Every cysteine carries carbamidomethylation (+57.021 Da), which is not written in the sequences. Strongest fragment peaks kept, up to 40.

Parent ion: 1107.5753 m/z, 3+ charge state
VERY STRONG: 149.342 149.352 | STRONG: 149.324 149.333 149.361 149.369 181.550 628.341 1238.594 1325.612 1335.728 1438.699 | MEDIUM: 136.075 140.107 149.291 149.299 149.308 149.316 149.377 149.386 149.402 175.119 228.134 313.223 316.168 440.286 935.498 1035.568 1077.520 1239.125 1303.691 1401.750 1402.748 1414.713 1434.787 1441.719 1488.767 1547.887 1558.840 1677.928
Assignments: 175.12 y1; 935.50 y8; 1335.73 y12; 1434.79 y13; 1547.89 y14; 228.13 b3; 440.29 b5; 136.08 Y immonium
Possible identities:
#1 GLGLVYELGNEQDQQELVSTLVETLMTGKR, tentative, 60%

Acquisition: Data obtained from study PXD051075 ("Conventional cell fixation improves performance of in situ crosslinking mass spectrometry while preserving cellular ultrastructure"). Species in the dataset: Escherichia coli and Homo sapiens. Conditions of this sample: strain: A549; material: cells; treatment: no fixation; dose: 1 mM labeling reagent; time: 30 min labeling; medium: Ham's F-12K with 10% FBS. enzyme=trypsin. Acquired on Orbitrap Eclipse with HCD.